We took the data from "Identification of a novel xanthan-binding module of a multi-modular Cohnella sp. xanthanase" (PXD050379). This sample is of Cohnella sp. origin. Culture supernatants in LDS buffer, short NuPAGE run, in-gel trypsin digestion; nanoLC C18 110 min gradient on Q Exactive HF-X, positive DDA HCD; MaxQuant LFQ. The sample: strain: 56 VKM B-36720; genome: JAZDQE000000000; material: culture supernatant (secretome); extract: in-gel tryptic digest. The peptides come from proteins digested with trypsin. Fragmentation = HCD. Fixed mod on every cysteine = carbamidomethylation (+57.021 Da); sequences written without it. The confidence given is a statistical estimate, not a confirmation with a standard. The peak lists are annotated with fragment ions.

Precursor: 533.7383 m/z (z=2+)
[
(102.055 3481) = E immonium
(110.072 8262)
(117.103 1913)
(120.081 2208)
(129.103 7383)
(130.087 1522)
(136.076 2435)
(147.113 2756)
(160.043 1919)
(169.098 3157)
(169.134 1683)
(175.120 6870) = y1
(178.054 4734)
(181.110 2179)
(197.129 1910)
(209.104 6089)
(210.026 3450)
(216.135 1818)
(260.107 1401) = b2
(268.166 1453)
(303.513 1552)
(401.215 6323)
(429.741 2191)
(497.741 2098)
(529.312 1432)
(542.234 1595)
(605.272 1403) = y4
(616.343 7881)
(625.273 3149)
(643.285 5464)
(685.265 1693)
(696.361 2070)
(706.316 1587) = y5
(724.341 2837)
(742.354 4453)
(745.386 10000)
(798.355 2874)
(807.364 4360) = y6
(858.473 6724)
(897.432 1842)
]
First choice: VCTTWEDR - 0.90
Elemental formula: C44H67N13O16S; Theoretical neutral mass: 1065.4549 Da; Precursor error: +6.7 ppm; Share of listed intensity explained: 14%; Protein match: Antibiotic biosynthesis monooxygenase (KB449_22485, A0ABT6TLM0); Protein positions: 52-59; Residues the ladder does not order: V1-C2, W5-D7